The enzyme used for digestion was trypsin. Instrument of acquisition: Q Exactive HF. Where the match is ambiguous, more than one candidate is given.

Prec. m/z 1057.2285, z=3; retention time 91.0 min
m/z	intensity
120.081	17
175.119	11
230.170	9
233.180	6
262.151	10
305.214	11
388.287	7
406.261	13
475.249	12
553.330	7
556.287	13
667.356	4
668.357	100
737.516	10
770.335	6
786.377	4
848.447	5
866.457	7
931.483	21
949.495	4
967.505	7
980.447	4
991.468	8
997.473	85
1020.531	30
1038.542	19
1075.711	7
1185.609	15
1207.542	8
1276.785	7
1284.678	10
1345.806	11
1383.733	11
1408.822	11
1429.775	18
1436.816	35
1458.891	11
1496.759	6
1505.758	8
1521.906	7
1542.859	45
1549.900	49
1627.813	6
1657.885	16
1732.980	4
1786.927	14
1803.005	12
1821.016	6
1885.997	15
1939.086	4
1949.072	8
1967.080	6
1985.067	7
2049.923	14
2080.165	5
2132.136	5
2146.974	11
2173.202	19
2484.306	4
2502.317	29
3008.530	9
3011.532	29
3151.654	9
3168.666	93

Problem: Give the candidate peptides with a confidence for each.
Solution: [TMTpro]-TFDPTTAFVVEDLK[TMTpro]PNTEYAFR (confident, 99%)

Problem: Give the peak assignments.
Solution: 120.081: F immonium, 175.119: y1+, 305.214: cleaved tag, 406.261: b1+, 553.330: b2+, 556.287: y4+, 668.357: b3+, 786.377: y6+, 848.447: b5-H2O+, 866.457: b5+, 949.495: b6-H2O+, 967.505: b6+, 980.447: y8-NH3+, 997.473: y8+, 1020.531: b7-H2O+, 1038.542: b7+, 1185.609: b8+, 1284.678: b9+, 1429.775: y9+, 1542.859: y10+, 1627.813: b12+, 1657.885: y11+, 1786.927: y12+, 1885.997: y13+, 1985.067: y14+, 2132.136: y15+, 2173.202: b14+, 2484.306: y19-H2O+, 2502.317: y19+